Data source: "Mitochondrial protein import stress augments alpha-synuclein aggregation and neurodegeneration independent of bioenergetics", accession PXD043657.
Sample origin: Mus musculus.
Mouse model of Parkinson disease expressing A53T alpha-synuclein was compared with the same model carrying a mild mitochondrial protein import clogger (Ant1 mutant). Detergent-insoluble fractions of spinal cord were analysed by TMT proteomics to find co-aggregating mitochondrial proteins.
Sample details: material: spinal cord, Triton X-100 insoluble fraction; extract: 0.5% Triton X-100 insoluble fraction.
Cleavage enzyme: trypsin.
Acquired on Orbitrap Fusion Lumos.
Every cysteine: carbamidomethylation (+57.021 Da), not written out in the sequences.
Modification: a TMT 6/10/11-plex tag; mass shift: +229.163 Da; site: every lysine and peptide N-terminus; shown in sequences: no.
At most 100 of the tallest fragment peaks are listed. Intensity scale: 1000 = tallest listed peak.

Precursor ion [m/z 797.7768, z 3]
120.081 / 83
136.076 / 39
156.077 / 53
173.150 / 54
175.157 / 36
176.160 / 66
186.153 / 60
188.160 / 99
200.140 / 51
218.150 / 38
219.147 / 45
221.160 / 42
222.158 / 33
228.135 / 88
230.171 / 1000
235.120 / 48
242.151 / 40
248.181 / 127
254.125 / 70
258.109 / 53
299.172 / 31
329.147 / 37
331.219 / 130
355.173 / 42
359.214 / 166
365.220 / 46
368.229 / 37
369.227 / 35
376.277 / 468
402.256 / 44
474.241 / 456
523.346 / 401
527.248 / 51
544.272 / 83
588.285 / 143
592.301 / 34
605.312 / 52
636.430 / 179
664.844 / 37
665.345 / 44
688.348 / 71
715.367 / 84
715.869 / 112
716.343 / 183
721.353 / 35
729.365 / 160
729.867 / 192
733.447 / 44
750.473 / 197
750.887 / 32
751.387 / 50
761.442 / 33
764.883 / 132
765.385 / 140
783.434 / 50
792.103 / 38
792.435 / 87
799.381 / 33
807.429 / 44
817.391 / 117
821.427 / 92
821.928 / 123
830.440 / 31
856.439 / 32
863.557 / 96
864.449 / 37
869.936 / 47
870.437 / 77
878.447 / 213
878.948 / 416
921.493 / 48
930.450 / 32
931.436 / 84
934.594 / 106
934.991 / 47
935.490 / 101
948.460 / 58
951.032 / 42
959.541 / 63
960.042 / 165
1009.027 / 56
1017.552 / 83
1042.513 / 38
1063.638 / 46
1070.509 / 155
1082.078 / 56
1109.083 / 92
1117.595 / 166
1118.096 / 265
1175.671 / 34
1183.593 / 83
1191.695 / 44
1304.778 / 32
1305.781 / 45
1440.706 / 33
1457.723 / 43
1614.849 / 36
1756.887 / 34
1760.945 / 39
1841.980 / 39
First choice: EDNQTNRLQEALNLFK
How sure: secure
Competing matches: none in contention
Calculated monoisotopic mass: 2390.2960 Da; Mass error: +5.3 ppm; Intensity explained: 70%; Bonds covered: 15 of 15; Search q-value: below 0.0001; Species: Mus musculus; Precursor neutral mass: 2390.309 Da; Residues the ladder does not order: none
Matched peaks: imm F 120.081, internal LN-CO 200.140, internal LN 228.135, tag ion 230.171, internal LQ 242.151, internal QE 258.109, internal ALN 299.172, internal QEA 329.147, a(1) 331.219, b(1) 359.214, y(1) 376.277, b(2) 474.241, y(2) 523.346, b(7)^2 544.272, b(3) 588.285, b(8)-NH3^2 592.301, y(3) 636.430, b(9)^2 664.844, b(9)^2 M+1 665.345, a(4) 688.348, b(4) 716.343, b(10)^2 729.365, b(10)^2 M+1 729.867, y(4)-NH3 733.447, y(4) 750.473, b(11)^2 764.883, b(11)^2 M+1 765.385, precursor-NH3^3 792.103, precursor-NH3^3 M+1 792.435, b(5)-H2O 799.381, b(5) 817.391, b(12)^2 821.427, b(12)^2 M+1 821.928, y(5) 863.557, b(13)-NH3^2 869.936, b(13)-NH3^2 M+1 870.437, b(13)^2 878.447, b(13)^2 M+1 878.948, b(6) 931.436, y(6) 934.594, b(14)^2 934.991, b(14)^2 M+1 935.490, y(14)-NH3^2 951.032, y(14)^2 959.541, y(7) 1063.638, b(7)-NH3 1070.509, b(8)-NH3 1183.593, y(8) 1191.695, y(9) 1304.778, y(9) M+1 1305.781, b(10)-NH3 1440.706, b(10) 1457.723